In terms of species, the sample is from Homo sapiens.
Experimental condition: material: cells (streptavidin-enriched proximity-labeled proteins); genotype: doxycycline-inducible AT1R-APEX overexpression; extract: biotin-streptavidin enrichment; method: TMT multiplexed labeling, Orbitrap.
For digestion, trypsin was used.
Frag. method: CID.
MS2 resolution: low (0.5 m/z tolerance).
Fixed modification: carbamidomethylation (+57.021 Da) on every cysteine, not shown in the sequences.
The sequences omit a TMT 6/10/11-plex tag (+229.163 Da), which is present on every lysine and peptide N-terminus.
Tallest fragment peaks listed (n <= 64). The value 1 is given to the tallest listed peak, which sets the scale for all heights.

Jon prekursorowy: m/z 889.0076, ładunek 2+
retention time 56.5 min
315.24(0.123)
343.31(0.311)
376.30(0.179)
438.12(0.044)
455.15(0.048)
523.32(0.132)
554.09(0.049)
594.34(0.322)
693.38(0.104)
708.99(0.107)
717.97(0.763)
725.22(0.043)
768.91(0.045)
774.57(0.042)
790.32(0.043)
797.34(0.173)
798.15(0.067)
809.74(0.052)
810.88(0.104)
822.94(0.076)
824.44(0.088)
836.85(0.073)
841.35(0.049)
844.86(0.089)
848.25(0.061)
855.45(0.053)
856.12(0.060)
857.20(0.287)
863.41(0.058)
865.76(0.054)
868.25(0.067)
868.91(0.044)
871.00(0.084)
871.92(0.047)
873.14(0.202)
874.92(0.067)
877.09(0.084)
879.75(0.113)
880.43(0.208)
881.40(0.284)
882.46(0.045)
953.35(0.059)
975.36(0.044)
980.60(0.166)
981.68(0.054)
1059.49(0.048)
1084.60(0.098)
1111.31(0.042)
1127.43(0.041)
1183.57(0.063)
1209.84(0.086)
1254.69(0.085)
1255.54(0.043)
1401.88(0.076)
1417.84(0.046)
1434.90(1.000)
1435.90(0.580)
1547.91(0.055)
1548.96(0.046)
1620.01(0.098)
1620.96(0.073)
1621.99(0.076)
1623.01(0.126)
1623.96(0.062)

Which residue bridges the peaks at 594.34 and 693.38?
The two peaks differ by 99.04; this matches valine (V), residue mass 99.07.

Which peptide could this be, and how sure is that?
{"LPGGNEVGMVAFK": 0.99}

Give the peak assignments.
376.30	y1
523.32	y2
594.34	y3
693.38	y4
824.44	y5
881.40	y6
980.60	y7
1434.90	y12
717.97	y12^2
343.31	b1
797.34	b6
1084.60	b9
1183.57	b10
1254.69	b11
1401.88	b12
863.41	y6-H2O
1417.84	y12-NH3
708.99	y12-H2O^2
315.24	a1
879.75	prec-H2O^2
798.15	b6 M+1
882.46	y6 M+1
981.68	y7 M+1
1255.54	b11 M+1
1435.90	y12 M+1

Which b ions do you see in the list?
b1, b6, b9, b10, b11 and b12.